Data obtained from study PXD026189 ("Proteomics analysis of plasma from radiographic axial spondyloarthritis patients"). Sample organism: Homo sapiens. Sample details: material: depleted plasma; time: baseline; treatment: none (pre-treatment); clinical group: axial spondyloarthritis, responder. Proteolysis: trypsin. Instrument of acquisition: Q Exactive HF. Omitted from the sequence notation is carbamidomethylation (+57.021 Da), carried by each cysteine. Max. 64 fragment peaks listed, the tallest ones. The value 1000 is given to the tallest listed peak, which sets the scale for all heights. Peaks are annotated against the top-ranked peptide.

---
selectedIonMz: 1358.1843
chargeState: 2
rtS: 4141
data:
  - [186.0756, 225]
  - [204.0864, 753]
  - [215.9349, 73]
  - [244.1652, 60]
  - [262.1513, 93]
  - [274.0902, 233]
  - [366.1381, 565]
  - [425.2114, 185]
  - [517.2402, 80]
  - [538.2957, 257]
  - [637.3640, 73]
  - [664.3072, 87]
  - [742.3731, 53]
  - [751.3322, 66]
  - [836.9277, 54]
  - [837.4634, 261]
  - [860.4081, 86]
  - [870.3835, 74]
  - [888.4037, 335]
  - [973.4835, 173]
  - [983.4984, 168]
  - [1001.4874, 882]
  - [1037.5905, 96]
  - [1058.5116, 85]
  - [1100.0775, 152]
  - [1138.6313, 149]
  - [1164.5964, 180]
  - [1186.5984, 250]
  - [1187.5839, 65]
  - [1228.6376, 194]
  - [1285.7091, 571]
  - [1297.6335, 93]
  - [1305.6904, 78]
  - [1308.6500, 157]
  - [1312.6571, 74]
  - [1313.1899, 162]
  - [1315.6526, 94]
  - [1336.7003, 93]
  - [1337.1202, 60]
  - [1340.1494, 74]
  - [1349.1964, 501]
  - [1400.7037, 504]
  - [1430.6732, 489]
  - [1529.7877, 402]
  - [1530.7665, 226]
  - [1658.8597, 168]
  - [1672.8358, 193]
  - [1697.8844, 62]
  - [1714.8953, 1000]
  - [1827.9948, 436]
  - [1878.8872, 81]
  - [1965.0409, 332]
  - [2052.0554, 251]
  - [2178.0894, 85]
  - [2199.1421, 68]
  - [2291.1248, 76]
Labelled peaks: y2 at 262.1513 | y3 at 425.2114 | b4 at 517.2402 | y4 at 538.2957 | y5 at 637.3640 | b5 at 664.3072 | b6 at 751.3322 | a7 at 860.4081 | b7-H2O at 870.3835 | b7 at 888.4037 | a8 at 973.4835 | b8 at 1001.4874 | y9 at 1037.5905 | b9 at 1058.5116 | y19 2+ at 1100.0775 | y10 at 1138.6313 | y20 2+ at 1164.5964 | b10 at 1186.5984 | y21 2+ at 1228.6376 | y11 at 1285.7091 | b11-H2O at 1297.6335 | y22 2+ at 1308.6500 | b11 at 1315.6526 | p-H2O 2+ at 1349.1964 | b12 at 1430.6732 | y13 at 1529.7877 | y15-NH3 at 1697.8844 | y15 at 1714.8953 | y16 at 1827.9948 | b16 at 1878.8872 | y17 at 1965.0409 | y18 at 2052.0554 | b19 at 2178.0894 | y19 at 2199.1421
ID: VCKEFSHLGKEDFTSLSLVLYSR [probable, 90%]
Elemental formula: C122H191N31O37S; Calculated monoisotopic mass: 2714.3738 Da; Share of listed intensity explained: 66%; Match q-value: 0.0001; Source protein: Vitamin D-binding protein (GC, P02774); Species: Homo sapiens; Measured neutral mass: 2714.354 Da